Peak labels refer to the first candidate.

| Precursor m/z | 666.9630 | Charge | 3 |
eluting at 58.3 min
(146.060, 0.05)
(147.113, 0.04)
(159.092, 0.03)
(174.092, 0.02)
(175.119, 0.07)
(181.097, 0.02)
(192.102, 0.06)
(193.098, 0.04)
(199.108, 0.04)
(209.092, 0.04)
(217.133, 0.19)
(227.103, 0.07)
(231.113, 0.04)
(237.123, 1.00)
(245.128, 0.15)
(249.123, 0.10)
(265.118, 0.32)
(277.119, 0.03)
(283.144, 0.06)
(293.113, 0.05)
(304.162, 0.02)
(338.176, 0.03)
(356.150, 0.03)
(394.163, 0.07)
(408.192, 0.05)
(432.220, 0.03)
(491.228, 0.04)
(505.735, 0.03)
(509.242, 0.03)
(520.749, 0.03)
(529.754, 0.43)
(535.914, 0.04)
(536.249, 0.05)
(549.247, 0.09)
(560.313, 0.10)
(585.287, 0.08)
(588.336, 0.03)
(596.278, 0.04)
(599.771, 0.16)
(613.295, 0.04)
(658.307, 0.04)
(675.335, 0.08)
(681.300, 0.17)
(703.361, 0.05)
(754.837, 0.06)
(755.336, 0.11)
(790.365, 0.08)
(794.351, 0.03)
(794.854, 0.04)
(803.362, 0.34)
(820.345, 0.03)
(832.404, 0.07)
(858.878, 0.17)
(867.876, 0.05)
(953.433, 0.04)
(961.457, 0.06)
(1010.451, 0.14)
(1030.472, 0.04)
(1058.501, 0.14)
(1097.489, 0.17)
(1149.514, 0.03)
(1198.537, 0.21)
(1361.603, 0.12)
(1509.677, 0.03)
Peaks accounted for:
y1: 175.12
y2: 304.16
y3: 432.22
y4: 560.31
y5: 675.34
y5++: 338.18
y6: 790.37
y7: 953.43
y8: 1010.45
y8++: 505.74
y9: 1097.49
y9++: 549.25
y10: 1198.54
y10++: 599.77
y11: 1361.60
y11++: 681.30
y12++: 754.84
y13++: 803.36
y13+++: 535.91
y14++: 867.88
b2: 265.12
b3: 394.16
y5-NH3: 658.31
y13-H2O++: 794.35
y13-NH3++: 794.85
y14-H2O++: 858.88
a2: 237.12
int EP-CO: 199.11
int EP-H2O: 209.09
int PF-CO: 217.13
int EP: 227.10
int PF: 245.13
int YE: 293.11
int PFY: 408.19
int PFYT: 509.24
y13+++ iso1: 536.25
y12++ iso1: 755.34
Possible peptides:
1. TYEPFYTSGYDDKQER | 0.99
PTMs: none; Molecular formula: C89H123N21O32; Explained intensity: 73%; Observed mass: 1997.867 Da; Order not shown by the fragments: T1-Y2
Probably co-isolated: EFPEEDAEQLK/2 at m/z 667.81, with y1 147.11, b2 277.12, y5 588.34, y6 703.36, y7 832.40, y9 1058.50

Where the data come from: Species: Homo sapiens. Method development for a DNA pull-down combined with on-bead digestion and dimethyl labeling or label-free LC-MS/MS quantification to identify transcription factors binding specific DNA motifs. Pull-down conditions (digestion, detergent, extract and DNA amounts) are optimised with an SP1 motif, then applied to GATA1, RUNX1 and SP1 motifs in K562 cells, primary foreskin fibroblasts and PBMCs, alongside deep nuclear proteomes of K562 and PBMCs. Sample details: material: peripheral blood mononuclear cell nuclear extract; treatment: none (nuclear proteome); extract: nuclear extract, FASP digest; method: label-free, SAX fractionation; fraction: SAX pH 3. Fragmentation = HCD.